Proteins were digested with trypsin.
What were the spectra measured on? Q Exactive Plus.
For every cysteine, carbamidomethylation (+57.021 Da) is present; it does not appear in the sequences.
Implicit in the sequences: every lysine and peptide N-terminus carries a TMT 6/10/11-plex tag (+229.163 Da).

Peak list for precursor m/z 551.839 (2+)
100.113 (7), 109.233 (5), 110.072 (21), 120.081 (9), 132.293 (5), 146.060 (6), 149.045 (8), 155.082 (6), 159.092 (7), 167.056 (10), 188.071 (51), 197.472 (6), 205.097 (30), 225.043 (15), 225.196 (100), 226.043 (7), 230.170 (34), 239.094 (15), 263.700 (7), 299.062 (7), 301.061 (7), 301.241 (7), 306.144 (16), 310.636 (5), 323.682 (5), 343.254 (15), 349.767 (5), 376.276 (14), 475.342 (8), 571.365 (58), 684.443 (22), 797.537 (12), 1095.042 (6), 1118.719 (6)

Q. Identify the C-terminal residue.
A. Tryptophan (W)

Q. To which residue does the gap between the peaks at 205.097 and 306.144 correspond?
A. Gap of 101.047 observed, consistent with residue mass 101.048 for threonine (T).

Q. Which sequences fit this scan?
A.
  LLDLITW - 0.98

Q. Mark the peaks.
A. 205.097 = y1, 306.144 = y2, 343.254 = b1, 571.365 = b3, 684.443 = b4, 797.537 = b5, 159.092 = immonium W, 230.170 = whole tag